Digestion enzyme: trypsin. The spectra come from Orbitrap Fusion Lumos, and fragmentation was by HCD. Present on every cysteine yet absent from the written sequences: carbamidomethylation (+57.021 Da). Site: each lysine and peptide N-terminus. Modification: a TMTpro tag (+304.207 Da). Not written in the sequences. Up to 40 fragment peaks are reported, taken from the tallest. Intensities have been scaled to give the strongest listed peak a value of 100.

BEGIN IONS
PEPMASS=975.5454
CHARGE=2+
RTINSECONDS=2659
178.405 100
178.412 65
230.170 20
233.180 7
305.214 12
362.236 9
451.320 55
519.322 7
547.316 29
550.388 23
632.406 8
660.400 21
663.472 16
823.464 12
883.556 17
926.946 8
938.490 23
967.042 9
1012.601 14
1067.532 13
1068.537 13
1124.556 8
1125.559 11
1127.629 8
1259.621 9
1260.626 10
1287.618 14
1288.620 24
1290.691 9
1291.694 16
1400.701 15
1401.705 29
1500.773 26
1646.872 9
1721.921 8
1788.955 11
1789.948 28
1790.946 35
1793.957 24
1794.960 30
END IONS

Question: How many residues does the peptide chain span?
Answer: Peptide length = 12 residues.

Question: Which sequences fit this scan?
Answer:
1) GGQIYDEGYLVK 0.99

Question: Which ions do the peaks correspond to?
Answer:
305.214: whole tag
362.236: b1
451.320: y1
519.322: a3
547.316: b3
550.388: y2
632.406: a4
660.400: b4
663.472: y3
823.464: b5
883.556: y5
938.490: b6
1012.601: y6
1067.532: b7
1068.537: b7+i
1124.556: b8
1125.559: b8+i
1127.629: y7
1259.621: a9
1260.626: a9+i
1287.618: b9
1290.691: y8
1400.701: b10

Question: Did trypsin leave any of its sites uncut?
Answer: Zero.

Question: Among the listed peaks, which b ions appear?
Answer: b1, b3, b4, b5, b6, b7, b8, b9 and b10.